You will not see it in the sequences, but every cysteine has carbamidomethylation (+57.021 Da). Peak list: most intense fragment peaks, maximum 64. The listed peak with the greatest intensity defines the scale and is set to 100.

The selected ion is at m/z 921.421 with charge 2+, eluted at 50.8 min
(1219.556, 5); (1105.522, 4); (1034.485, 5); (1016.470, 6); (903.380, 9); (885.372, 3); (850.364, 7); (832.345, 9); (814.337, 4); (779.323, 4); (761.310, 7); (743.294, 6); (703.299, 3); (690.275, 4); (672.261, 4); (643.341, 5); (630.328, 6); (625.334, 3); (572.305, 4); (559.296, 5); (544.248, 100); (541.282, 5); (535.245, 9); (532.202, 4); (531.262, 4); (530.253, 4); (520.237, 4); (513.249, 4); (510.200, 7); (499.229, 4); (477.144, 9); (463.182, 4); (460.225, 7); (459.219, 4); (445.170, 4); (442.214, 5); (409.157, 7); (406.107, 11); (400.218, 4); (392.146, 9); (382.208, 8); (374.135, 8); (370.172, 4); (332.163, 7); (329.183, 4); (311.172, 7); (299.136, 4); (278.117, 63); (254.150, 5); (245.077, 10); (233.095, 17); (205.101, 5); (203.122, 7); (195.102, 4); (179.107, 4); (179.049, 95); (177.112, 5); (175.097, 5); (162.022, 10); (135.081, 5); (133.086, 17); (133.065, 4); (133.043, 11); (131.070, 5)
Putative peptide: EDFASGTAAALAGGITMVC
Assignment confidence: 0.99
Could also be: nothing close
Monoisotopic mass: 1840.8335 Da; Observed mass: 1840.827 Da
Ions assigned: 133.043 [imm. C(cam)]; 179.049 [y1]; 205.101 [int. TM-CO]; 233.095 [int. TM]; 245.077 [b2]; 278.117 [y2]; 329.183 [int. GGIT]; 332.163 [int. TMV]; 374.135 [b3-H2O]; 392.146 [b3]; 409.157 [y3]; 445.170 [b4-H2O]; 463.182 [b4]; 510.200 [y4]; 532.202 [b5-H2O]; 690.275 [b7-H2O]; 761.310 [b8-H2O]; 779.323 [b8]; 832.345 [b9-H2O]; 850.364 [b9]; 903.380 [b10-H2O]; 1016.470 [b11-H2O]; 1034.485 [b11]; 1105.522 [b12]; 1219.556 [b14]

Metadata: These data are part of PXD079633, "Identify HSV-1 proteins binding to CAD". Organism of origin: Homo sapiens. Conditions of this sample: strain: HEK293T; material: cell lysate; genotype: overexpression of Flag-tagged CAD; treatment: HSV-1 infection. For digestion, trypsin was used. Fragmentation was carried out by HCD, with Q Exactive as the instrument.